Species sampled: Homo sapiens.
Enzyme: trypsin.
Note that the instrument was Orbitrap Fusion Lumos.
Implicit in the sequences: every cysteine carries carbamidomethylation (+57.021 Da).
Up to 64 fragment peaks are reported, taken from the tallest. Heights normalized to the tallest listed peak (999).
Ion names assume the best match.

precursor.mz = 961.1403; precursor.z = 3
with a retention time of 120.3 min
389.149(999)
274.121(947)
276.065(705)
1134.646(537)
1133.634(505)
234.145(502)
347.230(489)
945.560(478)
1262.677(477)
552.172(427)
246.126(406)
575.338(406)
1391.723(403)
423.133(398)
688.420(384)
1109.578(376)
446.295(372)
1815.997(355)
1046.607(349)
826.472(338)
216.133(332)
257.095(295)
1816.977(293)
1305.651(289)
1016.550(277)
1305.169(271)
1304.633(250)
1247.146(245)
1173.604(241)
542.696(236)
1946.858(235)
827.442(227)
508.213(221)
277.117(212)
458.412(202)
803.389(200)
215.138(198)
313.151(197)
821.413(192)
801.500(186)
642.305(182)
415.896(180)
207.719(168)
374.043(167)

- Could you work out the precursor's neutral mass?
  It comes to 2880.399 Da, via (m/z − 1.00728) × 3.

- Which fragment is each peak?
  b3 389.149, b2 274.121, int. CD 276.065, y11 isotope 1134.646, y11 1133.634, y2 234.145, y3 347.230, y9 945.560, y12 1262.677, int. CDFE 552.172, a2 246.126, y5 575.338, y13 1391.723, int. CDF 423.133, y6 688.420, y4 446.295, y10 1046.607, y2-H2O 216.133, y17 1816.977, y19 2+ 1016.550, y24 2+ 1304.633, y23 2+ 1247.146, y22 2+ 1173.604, int. FE 277.117, y4-NH3 2+ 215.138, int. PQS 313.151, y7 801.500

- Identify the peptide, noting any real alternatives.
  ICDFENASKPQSIQ[+0.9840]ESTGSIIEVLSK [probable]

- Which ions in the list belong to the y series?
  y2, y3, y4, y5, y6, y7, y9, y10, y11, y12, y13, y17, y19, y22, y23 and y24.